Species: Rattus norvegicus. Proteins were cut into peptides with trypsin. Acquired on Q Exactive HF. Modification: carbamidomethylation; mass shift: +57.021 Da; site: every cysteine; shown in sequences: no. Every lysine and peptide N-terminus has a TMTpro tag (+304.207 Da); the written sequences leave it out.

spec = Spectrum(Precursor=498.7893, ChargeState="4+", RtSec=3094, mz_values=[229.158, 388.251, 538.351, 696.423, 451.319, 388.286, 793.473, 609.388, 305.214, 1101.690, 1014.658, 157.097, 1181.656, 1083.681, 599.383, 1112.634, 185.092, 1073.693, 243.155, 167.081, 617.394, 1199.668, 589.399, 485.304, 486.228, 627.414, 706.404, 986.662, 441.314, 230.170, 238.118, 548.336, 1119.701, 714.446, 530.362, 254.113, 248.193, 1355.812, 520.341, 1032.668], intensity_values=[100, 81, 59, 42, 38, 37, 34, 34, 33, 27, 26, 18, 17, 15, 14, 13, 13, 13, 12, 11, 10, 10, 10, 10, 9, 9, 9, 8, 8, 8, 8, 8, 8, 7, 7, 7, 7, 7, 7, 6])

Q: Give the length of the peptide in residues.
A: The peptide is 10 residues long.

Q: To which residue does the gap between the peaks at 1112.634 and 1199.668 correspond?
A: gap=87.034; residue=serine (S); residue mass=87.032

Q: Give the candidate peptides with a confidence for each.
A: T(ph)PPKSPSASK (very strong)

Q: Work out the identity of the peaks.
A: 538.35 -> y2 | 696.42 -> y4 | 451.32 -> y1 | 793.47 -> y5 | 609.39 -> y3 | 305.21 -> whole tag | 1101.69 -> b5-H3PO4 | 1014.66 -> b4-H3PO4 | 157.10 -> internal SP-CO | 1181.66 -> b5-H2O | 599.38 -> internal PKS-H2O | 1112.63 -> b4 | 185.09 -> internal SP | 167.08 -> internal SP-H2O | 617.39 -> internal PKS | 1199.67 -> b5 | 485.30 -> b2-H3PO4 | 486.23 -> b1 | 627.41 -> internal PPK | 714.45 -> internal PPKS | 530.36 -> internal PK | 520.34 -> y2-H2O

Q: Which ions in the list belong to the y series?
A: y1, y2, y3, y4 and y5.

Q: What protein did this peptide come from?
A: Microtubule-associated protein tau (Mapt, P19332), residues 542 to 551; the same sequence is also encoded elsewhere (other genes: 1).

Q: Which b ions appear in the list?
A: b1, b4 and b5.

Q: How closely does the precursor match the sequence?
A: The m/z should be 498.7891 in theory, so the error is +0.3 ppm.